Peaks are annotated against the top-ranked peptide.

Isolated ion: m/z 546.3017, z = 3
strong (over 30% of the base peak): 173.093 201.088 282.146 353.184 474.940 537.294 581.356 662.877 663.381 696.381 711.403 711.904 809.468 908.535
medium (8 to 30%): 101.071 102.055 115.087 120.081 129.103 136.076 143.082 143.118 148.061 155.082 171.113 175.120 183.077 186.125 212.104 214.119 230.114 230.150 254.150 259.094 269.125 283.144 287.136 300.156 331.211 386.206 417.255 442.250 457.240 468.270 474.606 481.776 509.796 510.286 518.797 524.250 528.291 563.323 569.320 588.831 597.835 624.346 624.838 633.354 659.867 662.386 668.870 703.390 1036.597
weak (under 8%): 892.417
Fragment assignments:
ion	m/z
imm(Q)	101.071
a1+	102.055
int(AA-CO)	115.087
int(AA)	143.082
int(AV-CO)	143.118
int(AV)	171.113
a2+	173.093
y1+	175.120
b2-H2O+	183.077
b2+	201.088
int(TQ-H2O)	212.104
int(TQ)	230.114
int(GTQ-H2O)	269.125
b3-H2O+	282.146
int(GTQ)	287.136
b3+	300.156
y3+	331.211
b4-H2O+	353.184
int(GTQV)	386.206
y4+	468.270
y9-H2O++	509.796
y9-NH3++	510.286
y9++	518.797
y10++	569.320
y5+	581.356
y11-H2O++	588.831
y11++	597.835
y12-H2O++	624.346
y12-NH3++	624.838
y12++	633.354
y13-H2O++	659.867
y13++	668.870
y6+	696.381
y7+	809.468
y8+	908.535
y9+	1036.597
Interpretation: EAVAAGTQVIDLHGVR isolated at M+1, probability 0.90
Chemical formula: C70H118N22O23; Monoisotopic mass: 1634.8740 Da; Matched intensity: 59%; Neutral mass: 1635.883 Da (M+1 peak)

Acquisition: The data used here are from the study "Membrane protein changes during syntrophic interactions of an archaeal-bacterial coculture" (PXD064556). Species in the dataset: Nitratidesulfovibrio vulgaris str. Hildenborough and Methanococcus maripaludis S2. Conditions of this sample: material: whole cells; medium: CCMA medium, anaerobic, 37 °C; time: stationary phase. Digestion: trypsin. Acquisition details: instrument Orbitrap Exploris 480, fragmentation HCD.